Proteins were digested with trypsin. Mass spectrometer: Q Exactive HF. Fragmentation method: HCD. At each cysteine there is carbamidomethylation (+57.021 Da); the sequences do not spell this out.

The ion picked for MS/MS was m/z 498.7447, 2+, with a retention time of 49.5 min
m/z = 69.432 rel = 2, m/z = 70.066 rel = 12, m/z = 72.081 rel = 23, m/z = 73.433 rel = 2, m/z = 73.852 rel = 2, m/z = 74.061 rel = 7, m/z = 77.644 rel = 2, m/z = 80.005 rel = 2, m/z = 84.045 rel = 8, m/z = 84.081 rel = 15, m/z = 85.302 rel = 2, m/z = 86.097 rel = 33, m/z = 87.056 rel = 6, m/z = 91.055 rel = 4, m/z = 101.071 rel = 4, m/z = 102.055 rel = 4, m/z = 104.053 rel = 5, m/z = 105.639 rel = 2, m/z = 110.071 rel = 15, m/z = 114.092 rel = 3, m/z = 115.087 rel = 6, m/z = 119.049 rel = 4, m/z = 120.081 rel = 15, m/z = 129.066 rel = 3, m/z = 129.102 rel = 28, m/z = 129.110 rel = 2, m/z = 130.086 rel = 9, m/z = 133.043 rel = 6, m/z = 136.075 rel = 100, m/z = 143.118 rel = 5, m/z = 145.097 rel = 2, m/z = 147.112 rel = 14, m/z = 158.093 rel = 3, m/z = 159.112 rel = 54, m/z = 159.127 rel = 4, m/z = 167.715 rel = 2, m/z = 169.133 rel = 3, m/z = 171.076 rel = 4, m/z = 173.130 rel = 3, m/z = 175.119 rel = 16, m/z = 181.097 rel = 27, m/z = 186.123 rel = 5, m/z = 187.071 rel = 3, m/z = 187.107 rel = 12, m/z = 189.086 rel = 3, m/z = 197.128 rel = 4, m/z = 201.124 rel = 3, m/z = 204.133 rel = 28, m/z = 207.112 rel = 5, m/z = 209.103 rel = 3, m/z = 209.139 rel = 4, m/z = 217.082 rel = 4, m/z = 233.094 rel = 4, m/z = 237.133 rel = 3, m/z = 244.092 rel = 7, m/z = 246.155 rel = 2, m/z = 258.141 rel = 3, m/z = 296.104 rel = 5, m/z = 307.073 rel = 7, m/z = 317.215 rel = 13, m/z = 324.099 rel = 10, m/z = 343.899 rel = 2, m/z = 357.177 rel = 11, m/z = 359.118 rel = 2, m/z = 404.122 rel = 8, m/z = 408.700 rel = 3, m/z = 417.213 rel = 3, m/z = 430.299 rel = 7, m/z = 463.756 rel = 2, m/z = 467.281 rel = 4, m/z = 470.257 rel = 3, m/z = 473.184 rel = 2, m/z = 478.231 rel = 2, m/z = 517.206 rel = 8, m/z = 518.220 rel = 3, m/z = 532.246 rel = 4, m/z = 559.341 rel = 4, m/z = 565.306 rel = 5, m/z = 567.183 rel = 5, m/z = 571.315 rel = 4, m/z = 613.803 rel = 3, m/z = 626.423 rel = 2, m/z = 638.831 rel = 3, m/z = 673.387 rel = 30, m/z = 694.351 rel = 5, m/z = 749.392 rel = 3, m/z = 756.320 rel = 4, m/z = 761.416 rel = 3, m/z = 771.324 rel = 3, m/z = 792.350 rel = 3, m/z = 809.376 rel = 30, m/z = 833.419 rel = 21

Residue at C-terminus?
Lysine [K].

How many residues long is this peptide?
Peptide length = 8 residues.

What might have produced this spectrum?
YCNEIIGK [99%]

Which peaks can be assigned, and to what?
imm E-18	84.05
imm K-17	84.08
imm L/I	86.10
imm N	87.06
imm E	102.06
y1-18	129.10
y1-17	130.09
imm C(cam)	133.04
imm Y	136.08
y1	147.11
y2-18	186.12
y2-17	187.11
y2	204.13
a2	296.10
y3	317.22
b2	324.10
int(NEI)	357.18
int(CNE)	404.12
y7-17^2	408.70
y7^2	417.21
y4	430.30
int(NEII)	470.26
int(CNEI)	517.21
y5	559.34
b4	567.18
y6	673.39
y7	833.42

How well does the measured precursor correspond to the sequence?
Against the calculated m/z of 498.7446, the error is +0.2 ppm.

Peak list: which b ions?
b2 and b4.

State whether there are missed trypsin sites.
None were missed.

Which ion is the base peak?
The ion imm Y gives the peak at m/z 136.075; it corresponds to the immonium ion of tyrosine.